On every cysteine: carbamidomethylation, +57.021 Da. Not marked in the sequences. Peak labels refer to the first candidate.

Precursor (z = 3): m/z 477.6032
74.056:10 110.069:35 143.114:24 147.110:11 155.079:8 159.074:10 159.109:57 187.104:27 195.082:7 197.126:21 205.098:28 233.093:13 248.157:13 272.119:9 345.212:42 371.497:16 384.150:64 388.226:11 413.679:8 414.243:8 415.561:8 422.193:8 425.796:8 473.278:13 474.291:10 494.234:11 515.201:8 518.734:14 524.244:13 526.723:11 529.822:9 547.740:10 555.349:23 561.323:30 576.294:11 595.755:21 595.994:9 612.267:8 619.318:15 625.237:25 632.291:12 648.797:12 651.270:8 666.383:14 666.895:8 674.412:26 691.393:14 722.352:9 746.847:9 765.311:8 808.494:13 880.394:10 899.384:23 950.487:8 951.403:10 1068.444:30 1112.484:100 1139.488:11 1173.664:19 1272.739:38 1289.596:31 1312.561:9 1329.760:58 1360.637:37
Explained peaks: {"248.16": "y2", "345.21": "y3", "555.35": "y5", "808.49": "y8", "473.28": "y9(2+)", "529.82": "y10(2+)", "1173.66": "y11", "1272.74": "y12", "1329.76": "y13", "159.07": "b2", "110.07": "immonium H"}
Peptide call: TGVDIHGPVPLPTK
Estimated confidence: 0.99
Mods: none; Elemental formula: C65H107N17O19; Calculated monoisotopic mass: 1429.7929 Da; Matched intensity: 23%; Bond coverage: 9 of 13; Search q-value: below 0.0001; From protein: Small ribosomal subunit protein uS10 (rps10, A0A1N5VIN3); Precursor neutral mass: 1429.788 Da

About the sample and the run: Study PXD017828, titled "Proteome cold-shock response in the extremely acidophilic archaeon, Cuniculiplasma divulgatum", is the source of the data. Sample: Cuniculiplasma divulgatum. Conditions of this sample: strain: S5 (JCM 30642T); material: cells; medium: modified DSMZ medium 88. Cleavage enzyme: trypsin.